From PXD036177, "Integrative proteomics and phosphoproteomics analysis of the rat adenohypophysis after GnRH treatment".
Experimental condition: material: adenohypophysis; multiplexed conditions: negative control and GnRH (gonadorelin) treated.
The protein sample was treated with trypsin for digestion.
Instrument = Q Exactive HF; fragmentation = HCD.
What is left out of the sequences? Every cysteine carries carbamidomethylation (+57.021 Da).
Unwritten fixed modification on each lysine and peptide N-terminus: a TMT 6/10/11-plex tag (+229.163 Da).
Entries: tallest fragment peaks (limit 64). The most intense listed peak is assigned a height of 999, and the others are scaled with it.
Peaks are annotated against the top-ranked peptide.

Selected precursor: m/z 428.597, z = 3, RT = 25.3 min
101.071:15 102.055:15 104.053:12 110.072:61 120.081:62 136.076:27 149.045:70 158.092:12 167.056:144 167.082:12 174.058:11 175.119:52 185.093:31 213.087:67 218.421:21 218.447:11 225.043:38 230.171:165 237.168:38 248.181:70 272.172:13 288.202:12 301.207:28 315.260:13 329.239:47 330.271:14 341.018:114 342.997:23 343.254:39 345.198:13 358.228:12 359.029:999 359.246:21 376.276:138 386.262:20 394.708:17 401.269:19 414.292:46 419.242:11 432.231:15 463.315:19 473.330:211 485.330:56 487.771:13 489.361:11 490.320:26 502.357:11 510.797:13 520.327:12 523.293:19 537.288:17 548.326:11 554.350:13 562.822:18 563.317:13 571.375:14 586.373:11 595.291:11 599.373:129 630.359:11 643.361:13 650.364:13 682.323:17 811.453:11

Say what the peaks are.
376.28 (y1 +K), 473.33 (y2 +P), 237.17 (y2++), 343.25 (b1 +L), 414.29 (b2 +A), 485.33 (b3 +A), 599.37 (b4 +N), 811.45 (b6 +PD), 359.25 (y1-NH3), 315.26 (a1), 571.38 (a4), 230.17 (tag ion)

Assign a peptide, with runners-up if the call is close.
LAANPDPK
Posterior probability: 0.99

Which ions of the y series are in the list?
y1 and y2.

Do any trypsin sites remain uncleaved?
No site was missed.

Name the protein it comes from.
Elongin-A (Eloa, Q63187), residues 17 to 24.